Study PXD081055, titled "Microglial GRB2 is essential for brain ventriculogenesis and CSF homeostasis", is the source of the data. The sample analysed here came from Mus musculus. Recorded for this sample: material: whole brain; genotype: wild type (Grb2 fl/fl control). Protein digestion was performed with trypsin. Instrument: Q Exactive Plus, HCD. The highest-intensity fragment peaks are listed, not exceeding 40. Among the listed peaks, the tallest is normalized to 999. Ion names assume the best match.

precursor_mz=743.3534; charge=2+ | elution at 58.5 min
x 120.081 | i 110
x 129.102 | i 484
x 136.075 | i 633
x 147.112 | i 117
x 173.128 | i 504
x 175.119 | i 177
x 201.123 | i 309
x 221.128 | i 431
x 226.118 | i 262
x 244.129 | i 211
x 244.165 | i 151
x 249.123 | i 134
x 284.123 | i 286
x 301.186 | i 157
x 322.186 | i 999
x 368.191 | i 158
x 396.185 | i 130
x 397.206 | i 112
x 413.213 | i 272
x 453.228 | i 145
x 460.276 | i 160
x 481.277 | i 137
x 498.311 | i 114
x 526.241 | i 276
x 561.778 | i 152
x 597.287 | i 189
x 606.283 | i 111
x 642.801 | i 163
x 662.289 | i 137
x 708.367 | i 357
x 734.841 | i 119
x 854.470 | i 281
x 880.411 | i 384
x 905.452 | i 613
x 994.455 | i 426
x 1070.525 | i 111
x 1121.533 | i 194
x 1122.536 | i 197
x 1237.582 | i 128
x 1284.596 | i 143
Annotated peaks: imm(F) = 120.081; y1 = 175.119; a2 = 221.128; b2 = 249.123; y2 = 322.186; y10^2 = 561.778; b5 = 606.283; y6 = 708.367; parent-17^2 = 734.841; y8 = 880.411; y9 = 994.455; y10 = 1122.536; y11 = 1237.582
Best hit: TFDKNGDGTIDFR (confidence 99%)
Molecular formula: C64H96N18O23 | Calculated mass: 1484.6896 Da | Explained intensity: 37% | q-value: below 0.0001 | Measured neutral mass: 1484.692 Da | Order not shown by the fragments: T1-F2, G6-D7, G8-D11